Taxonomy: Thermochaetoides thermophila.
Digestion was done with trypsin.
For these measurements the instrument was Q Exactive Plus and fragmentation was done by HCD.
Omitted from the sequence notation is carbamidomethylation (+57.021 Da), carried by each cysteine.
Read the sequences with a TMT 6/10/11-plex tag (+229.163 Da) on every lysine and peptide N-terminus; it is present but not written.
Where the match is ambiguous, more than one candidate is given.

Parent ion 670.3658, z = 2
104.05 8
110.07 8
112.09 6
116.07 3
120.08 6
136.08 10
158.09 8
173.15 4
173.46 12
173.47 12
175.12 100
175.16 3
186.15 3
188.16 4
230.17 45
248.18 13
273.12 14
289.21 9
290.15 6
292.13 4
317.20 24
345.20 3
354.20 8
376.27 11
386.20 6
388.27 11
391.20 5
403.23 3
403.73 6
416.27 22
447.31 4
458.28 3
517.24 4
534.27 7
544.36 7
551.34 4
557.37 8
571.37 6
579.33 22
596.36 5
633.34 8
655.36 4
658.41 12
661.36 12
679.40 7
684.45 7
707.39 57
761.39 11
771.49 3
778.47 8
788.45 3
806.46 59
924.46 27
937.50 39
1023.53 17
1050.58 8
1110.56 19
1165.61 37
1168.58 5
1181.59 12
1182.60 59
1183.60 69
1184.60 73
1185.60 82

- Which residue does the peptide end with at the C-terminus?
  The residue is arginine (R).

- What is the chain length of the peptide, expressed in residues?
  9 residues.

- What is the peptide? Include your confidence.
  {"SVYQVMIDR": 0.99}

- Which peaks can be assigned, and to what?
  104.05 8 immonium M
110.07 8 ?
112.09 6 immonium R-NH3
116.07 3 ?
120.08 6 ?
136.08 10 immonium Y
158.09 8 y1-NH3+
173.15 4 ?
173.46 12 ?
173.47 12 ?
175.12 100 y1+
175.16 3 ?
186.15 3 ?
188.16 4 ?
230.17 45 intact tag
248.18 13 ?
273.12 14 y2-NH3+
289.21 9 a1+
290.15 6 y2+
292.13 4 int YQ
317.20 24 b1+
345.20 3 ?
354.20 8 ?
376.27 11 ?
386.20 6 y3-NH3+
388.27 11 a2+
391.20 5 int VYQ
403.23 3 y3+
403.73 6 ?
416.27 22 b2+
447.31 4 ?
458.28 3 ?
517.24 4 y4-NH3+
534.27 7 y4+
544.36 7 ?
551.34 4 a3+
557.37 8 ?
571.37 6 ?
579.33 22 b3+
596.36 5 ?
633.34 8 y5+
655.36 4 ?
658.41 12 ?
661.36 12 precursor-H2O++
679.40 7 a4+
684.45 7 ?
707.39 57 b4+
761.39 11 y6+
771.49 3 ?
778.47 8 a5+
788.45 3 b5-H2O+
806.46 59 b5+
924.46 27 y7+
937.50 39 b6+
1023.53 17 y8+
1050.58 8 b7+
1110.56 19 ?
1165.61 37 b8+
1168.58 5 ?
1181.59 12 ?
1182.60 59 ?
1183.60 69 ?
1184.60 73 ?
1185.60 82 ?

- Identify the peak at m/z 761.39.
  It is y6+ at m/z 761.39: the last 6 residues (QVMIDR), charge 1+.